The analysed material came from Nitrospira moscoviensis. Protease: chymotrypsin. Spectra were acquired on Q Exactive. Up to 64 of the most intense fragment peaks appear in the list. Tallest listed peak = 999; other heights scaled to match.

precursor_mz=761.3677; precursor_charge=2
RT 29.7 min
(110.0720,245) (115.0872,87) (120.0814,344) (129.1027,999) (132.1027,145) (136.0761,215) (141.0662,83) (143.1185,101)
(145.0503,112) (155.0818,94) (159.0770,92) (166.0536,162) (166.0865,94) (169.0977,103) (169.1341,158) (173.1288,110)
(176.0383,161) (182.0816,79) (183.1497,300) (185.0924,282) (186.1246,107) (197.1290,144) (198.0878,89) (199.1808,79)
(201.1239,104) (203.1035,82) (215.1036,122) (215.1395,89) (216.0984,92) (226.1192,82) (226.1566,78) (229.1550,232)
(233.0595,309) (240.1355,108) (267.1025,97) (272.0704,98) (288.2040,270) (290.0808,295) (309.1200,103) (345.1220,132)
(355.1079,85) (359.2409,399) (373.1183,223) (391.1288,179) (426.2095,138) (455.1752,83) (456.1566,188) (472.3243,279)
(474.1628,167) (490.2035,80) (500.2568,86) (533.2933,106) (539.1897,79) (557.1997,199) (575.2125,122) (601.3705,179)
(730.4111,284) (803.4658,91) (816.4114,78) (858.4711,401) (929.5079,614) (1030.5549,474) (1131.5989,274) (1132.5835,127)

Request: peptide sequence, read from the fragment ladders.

Precursor at m/z 761.3677 and 2+, hence neutral mass 1520.721 Da.

y ions, from the C-terminus, starting at water plus a proton (19.018):
y1 132.1027: +113.0849 = L/I
y2 288.2040: +156.1013 = R
y3 359.2409: +71.0369 = A
y4 472.3243: +113.0834 = L/I
y5 601.3705: +129.0462 = E
y6 730.4111: +129.0406 = E
y7 858.4711: +128.0600 = Q
y8 929.5079: +71.0368 = A
y9 1030.5549: +101.0470 = T
y10 1131.5989: +101.0440 = T
Gap between the last y ion and the whole peptide (MH+): 390.13 = residues not identified by this step

The b-ion series, read from the N-terminus, with a start of 1.007 (one proton):
b1 176.0383: +175.0310 = M(+15.99) with the terminal +27.99
b2 233.0595: +57.0212 = G
b3 290.0808: +57.0213 = G
b4 391.1288: +101.0480 = T

Spectrum assigned to [+27.9949]-M[+15.9949]GGTTTAQEEIARL (calc. 1520.714 Da). Telling L from I takes more than these masses.

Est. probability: 90%
Assigned peaks:
- y1, 132.1027
- y2, 288.2040
- y3, 359.2409
- y4, 472.3243
- y5, 601.3705
- y6, 730.4111
- y7, 858.4711
- y8, 929.5079
- y9, 1030.5549
- y10, 1131.5989
- b1, 176.0383
- b2, 233.0595
- b3, 290.0808
- b4, 391.1288
- b3-H2O, 272.0704
- b4-H2O, 373.1183
- b5-H2O, 474.1628
- b6-H2O, 575.2125
- internal GT-H2O, 141.0662
- internal GT, 159.0770
- internal TT-H2O, 185.0924
- internal GGT-H2O, 198.0878
- internal TT, 203.1035
- internal GGT, 216.0984